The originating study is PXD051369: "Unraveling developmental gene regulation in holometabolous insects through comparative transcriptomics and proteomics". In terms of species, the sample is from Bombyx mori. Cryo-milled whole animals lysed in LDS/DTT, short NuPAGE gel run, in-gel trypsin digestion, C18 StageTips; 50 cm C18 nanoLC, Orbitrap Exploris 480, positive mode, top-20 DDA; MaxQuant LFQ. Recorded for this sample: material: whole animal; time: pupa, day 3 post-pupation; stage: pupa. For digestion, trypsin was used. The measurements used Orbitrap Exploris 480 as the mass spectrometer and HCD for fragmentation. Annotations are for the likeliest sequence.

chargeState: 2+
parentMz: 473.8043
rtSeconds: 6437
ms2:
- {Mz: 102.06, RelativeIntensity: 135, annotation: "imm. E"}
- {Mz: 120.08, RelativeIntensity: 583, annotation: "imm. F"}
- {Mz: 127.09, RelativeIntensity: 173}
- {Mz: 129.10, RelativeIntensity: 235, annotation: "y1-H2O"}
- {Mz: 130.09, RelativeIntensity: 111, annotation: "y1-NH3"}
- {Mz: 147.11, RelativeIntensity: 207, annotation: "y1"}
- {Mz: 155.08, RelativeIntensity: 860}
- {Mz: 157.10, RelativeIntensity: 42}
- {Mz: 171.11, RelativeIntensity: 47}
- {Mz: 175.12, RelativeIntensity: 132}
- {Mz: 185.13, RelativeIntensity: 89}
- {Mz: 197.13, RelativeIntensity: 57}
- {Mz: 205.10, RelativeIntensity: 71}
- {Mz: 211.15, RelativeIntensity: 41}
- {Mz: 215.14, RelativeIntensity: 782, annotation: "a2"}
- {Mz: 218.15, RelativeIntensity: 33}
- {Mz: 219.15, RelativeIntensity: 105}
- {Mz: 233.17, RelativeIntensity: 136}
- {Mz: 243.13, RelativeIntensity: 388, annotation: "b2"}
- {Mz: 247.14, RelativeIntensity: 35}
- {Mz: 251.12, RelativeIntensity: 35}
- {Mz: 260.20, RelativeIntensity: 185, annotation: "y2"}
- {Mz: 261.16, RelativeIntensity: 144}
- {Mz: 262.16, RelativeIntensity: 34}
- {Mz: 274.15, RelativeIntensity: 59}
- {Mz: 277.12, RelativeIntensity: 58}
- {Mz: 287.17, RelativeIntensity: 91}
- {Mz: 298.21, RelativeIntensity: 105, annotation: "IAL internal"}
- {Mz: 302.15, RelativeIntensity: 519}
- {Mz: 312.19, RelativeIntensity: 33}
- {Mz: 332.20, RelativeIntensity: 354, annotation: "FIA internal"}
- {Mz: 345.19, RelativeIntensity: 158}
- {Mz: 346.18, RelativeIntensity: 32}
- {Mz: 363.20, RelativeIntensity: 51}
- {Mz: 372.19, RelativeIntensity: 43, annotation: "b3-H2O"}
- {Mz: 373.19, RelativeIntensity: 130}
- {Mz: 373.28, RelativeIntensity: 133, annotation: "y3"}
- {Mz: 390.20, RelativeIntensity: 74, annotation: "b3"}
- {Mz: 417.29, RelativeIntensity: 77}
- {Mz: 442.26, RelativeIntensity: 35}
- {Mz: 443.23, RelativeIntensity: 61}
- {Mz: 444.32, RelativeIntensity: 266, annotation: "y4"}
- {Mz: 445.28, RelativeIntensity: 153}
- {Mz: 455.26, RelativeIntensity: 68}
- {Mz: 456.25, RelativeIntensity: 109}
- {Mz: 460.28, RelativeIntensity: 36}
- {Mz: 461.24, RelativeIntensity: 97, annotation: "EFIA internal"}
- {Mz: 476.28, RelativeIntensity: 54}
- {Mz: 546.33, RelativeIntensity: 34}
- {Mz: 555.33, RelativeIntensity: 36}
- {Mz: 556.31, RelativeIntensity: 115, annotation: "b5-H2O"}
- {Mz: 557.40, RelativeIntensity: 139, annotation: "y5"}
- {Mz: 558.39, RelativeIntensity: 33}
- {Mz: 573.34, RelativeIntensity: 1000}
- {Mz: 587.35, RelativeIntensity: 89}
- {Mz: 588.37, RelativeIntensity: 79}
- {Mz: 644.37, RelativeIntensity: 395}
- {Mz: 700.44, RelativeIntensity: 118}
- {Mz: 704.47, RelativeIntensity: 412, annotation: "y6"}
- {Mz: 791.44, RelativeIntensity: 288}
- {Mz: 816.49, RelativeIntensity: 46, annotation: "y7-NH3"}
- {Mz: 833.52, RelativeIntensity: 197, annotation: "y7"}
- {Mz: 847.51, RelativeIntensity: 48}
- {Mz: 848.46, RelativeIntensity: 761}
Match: LEFIALLK [0.99]
Modified residues: none
Formula: C47H79N9O11
Calculated mass: 945.5899 Da
Precursor error: +4.4 ppm
Intensity explained: 41%
Cleavages seen: 7 of 7
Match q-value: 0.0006
Precursor neutral mass: 945.594 Da
Order not shown by the fragments: none